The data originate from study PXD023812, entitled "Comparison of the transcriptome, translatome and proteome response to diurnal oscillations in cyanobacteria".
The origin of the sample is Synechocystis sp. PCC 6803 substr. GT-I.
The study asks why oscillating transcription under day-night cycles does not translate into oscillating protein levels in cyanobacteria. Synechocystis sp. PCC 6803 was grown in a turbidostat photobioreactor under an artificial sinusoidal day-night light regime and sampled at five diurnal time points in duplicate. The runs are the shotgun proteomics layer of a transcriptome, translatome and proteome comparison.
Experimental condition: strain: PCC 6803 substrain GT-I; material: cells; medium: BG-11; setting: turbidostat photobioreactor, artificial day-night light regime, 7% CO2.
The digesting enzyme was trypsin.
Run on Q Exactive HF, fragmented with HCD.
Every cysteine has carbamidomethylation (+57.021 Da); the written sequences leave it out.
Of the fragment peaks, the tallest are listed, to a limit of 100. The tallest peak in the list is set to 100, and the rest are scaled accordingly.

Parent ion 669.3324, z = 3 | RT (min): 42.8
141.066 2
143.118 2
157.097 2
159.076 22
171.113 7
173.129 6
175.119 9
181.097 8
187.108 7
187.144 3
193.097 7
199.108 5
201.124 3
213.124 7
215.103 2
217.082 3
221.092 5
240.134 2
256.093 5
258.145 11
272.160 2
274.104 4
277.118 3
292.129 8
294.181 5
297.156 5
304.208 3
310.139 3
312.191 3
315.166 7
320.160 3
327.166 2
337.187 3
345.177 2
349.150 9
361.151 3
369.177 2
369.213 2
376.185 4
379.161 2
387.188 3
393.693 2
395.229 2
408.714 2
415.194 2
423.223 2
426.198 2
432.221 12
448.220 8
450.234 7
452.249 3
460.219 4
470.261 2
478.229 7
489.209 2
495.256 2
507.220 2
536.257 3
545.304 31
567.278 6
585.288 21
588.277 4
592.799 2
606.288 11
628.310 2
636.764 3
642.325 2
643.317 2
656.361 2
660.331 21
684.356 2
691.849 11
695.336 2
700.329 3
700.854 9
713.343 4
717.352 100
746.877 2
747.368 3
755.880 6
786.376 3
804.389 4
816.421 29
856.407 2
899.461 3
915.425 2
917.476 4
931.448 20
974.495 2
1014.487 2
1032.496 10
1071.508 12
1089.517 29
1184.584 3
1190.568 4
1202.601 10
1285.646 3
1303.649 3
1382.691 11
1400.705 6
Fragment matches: 175.119 = y1+ +R; 432.221 = y3+ +QE; 545.304 = y4+ +L; 660.331 = y5+ +D; 717.352 = y6+ +G; 816.421 = y7+ +V; 408.714 = y7++; 931.448 = y8+ +D; 1032.496 = y9+ +T; 1089.517 = y10+ +G; 1202.601 = y11+ +L; 1303.649 = y12+ +T; 1400.705 = y13+ +P; 700.854 = y13++; 159.076 = b2+ +SA; 258.145 = b3+ +V; 315.166 = b4+ +G; 478.229 = b5+ +Y; 606.288 = b6+ +Q; 804.389 = b8+ +PT; 917.476 = b9+ +L; 974.495 = b10+ +G; 1190.568 = b12+ +TD; 415.194 = y3-NH3+; 642.325 = y5-H2O+; 700.329 = y6-NH3+; 1014.487 = y9-H2O+; 1071.508 = y10-H2O+; 536.257 = y10-H2O++; 1184.584 = y11-H2O+; 592.799 = y11-H2O++; 1285.646 = y12-H2O+; 1382.691 = y13-H2O+; 691.849 = y13-H2O++; 755.880 = y14-H2O++; 141.066 = b2-H2O+; 240.134 = b3-H2O+; 297.156 = b4-H2O+; 460.219 = b5-H2O+; 588.277 = b6-H2O+; 786.376 = b8-H2O+; 899.461 = b9-H2O+; 450.234 = a5+; 143.118 = int(AV-CO); 157.097 = int(VG); 171.113 = int(AV); 181.097 = int(PT-H2O); 187.108 = int(DV-CO); 193.097 = int(GY-CO); 199.108 = int(PT); 215.103 = int(DV); 217.082 = int(TD); 221.092 = int(GY); 256.093 = int(GTD-H2O); 272.160 = int(TLG); 274.104 = int(GTD); 292.129 = int(YQ); 294.181 = int(PTL-H2O); 312.191 = int(PTL); 320.160 = int(VGY); 327.166 = int(QPT); 349.150 = int(GYQ); 369.213 = int(PTLG); 387.188 = int(LGTD); 448.220 = int(VGYQ); 470.261 = int(PTLGT); 585.288 = int(PTLGTD)
Assignment: SAVGYQPTLGTDVGDLQER
Estimated probability: 99%
Other possibilities: none
Modifications: none; Elemental formula: C85H136N24O32; Calculated mass: 2004.9752 Da; Error: +0.1 ppm; Matched intensity: 86%; Cleavages seen: 16 of 18; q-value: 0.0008; Neutral mass: 2004.975 Da; Cleavage: one end was not made by the enzyme